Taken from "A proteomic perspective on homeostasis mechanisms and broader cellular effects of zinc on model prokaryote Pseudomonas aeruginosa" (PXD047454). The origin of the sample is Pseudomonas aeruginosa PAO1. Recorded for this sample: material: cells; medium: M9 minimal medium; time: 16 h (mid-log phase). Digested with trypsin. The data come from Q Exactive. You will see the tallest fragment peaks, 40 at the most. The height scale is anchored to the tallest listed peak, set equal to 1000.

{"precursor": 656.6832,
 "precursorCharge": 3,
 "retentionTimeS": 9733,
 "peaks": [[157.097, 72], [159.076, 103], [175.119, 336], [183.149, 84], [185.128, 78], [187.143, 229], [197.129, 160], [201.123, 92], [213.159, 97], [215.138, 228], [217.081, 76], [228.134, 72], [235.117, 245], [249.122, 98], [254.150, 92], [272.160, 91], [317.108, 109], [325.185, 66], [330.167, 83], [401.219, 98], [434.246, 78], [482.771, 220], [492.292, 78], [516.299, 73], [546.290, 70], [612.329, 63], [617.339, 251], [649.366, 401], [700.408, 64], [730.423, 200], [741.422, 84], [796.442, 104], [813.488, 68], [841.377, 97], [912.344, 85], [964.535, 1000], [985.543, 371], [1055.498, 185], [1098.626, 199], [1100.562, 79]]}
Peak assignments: 159.076 -> b2, 175.119 -> y1, 254.150 -> int. GLT-H2O, 272.160 -> int. GLT, 317.108 -> int. SGGD, 434.246 -> y7²⁺, 482.771 -> y8²⁺, 516.299 -> y4, 617.339 -> y5, 730.423 -> y6, 741.422 -> y13²⁺, 964.535 -> y8
What it could be:
1. ASGGDVGLTFVPHLTPMIR - high, 90%
Error: -1.1 ppm; Explained intensity: 42%; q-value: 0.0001; Protein match: N-acetyl-gamma-glutamyl-phosphate reductase (argC, Q9I5Q9); Neutral mass: 1967.028 Da; Residues the ladder does not order: A1-S2, G3-V6, G7-V11, P16-I18